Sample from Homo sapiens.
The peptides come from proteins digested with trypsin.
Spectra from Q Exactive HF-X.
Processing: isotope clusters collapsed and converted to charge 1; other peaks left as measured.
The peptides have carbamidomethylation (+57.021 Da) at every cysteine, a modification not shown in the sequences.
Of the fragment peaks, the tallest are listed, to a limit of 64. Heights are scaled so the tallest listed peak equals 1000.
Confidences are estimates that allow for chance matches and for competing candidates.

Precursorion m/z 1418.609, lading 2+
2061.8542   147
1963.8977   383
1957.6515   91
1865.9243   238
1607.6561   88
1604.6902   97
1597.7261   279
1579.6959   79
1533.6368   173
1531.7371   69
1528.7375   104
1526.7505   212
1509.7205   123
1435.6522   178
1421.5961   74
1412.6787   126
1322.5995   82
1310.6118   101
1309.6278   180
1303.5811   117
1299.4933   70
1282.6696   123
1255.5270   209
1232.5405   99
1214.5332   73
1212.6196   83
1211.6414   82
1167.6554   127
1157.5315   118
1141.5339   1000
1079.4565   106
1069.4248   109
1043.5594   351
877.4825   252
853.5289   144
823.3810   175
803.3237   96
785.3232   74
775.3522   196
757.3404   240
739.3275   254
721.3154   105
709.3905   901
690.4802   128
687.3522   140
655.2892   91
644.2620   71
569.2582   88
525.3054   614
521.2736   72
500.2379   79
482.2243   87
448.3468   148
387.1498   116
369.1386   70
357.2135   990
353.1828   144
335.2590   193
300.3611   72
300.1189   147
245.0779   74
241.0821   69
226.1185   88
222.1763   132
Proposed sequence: STSPSDSLPCSLAGS[+79.9663]PAPS[+79.9663]PAPSPAPAGL
Conf.: 90%
Alternative assignments: none in contention
Elemental formula: C114H184N30O48P2S
Share of listed intensity explained: 61%
Species: Homo sapiens
Measured neutral mass: 2835.203 Da
Residues whose order the peaks leave open: S1-L8, P9-L12, G14-S15, P16-A17, P18-S19, P20-A21, P22-S23, P24-A25, P26-L29
Fragment annotation:
y12	1141.5339
y4	357.2135
y8	709.3905
y6	525.3054
y21-H3PO4	1963.8977
y12-H3PO4	1043.5594
b17-H3PO4	1597.7261
y10	877.4825
b8-H2O	757.3404
b8	775.3522
y14	1309.6278
y16-H3PO4	1435.6522
y16	1533.6368
y21	2061.8542
internal PSD	300.1189
internal PAPS	353.1828
b13	1303.5811
internal SPSD	387.1498
b12	1232.5405
y17	1604.6902
internal PAG	226.1185
y14-H3PO4	1211.6414
internal PSDSL	500.2379
b12-H2O	1214.5332
internal PAPSPA	521.2736
b7-H2O	644.2620